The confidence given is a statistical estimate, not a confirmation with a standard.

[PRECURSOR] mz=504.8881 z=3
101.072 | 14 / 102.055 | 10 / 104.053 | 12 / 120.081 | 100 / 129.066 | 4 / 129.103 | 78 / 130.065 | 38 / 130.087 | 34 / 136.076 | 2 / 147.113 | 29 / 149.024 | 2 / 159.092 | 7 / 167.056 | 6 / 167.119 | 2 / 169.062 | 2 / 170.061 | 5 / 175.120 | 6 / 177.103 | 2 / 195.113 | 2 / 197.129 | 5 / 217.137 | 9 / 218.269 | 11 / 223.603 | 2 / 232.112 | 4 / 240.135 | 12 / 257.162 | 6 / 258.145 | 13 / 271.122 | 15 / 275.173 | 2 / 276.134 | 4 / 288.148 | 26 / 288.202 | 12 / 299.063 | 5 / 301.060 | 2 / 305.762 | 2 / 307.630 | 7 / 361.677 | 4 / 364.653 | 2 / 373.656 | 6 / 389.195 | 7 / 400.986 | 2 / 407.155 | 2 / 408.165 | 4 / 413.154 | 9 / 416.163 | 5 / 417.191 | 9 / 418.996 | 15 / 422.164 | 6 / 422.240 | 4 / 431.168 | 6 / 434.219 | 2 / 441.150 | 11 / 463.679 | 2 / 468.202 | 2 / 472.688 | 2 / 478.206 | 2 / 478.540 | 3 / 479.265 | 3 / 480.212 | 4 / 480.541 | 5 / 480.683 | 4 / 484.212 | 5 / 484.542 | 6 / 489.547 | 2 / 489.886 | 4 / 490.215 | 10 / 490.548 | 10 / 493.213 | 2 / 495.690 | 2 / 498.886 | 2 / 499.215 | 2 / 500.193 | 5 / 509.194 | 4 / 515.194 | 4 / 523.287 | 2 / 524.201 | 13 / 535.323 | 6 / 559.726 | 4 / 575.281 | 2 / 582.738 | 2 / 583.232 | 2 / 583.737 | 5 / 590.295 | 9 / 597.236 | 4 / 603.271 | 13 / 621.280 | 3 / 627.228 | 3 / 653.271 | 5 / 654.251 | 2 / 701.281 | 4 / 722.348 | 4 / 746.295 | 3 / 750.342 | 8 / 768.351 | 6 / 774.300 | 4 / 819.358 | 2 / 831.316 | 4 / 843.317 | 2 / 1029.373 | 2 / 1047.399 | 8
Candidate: MREWFSETFQK and an aluminium ion in place of three protons (+23.958 Da), position not fixed by the fragments, probability 0.90
Explained peaks:
101.072 → Imm-Q
102.055 → Imm-E
104.053 → Imm-M
120.081 → Imm-F
129.103 → y1-H2O+
130.087 → y1-NH3+
147.113 → y1+
159.092 → Imm-W
257.162 → y2-H2O+
258.145 → y2-NH3+
271.122 → b2-NH3+
275.173 → y2+
288.148 → b2+
413.154 → a3+
422.164 → b6-H2O++
422.240 → y3+
431.168 → b6++
441.150 → b3+
495.690 → b7++
498.886 → precursor-H2O+++
499.215 → precursor-NH3+++
523.287 → y4+
627.228 → b4+
774.300 → b5+
843.317 → b6-H2O+

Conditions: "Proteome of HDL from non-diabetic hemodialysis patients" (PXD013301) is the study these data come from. The sample comes from Homo sapiens. The study characterises the protein composition of HDL particles isolated from plasma of non-diabetic hemodialysis patients and compares it with HDL from healthy potential kidney donors. Label-free quantification identifies HDL proteins that are more or less abundant in hemodialysis patients. Conditions of this sample: material: HDL from plasma; clinical group: healthy control (potential kidney donor). Protease: trypsin. Spectrometer: Q Exactive.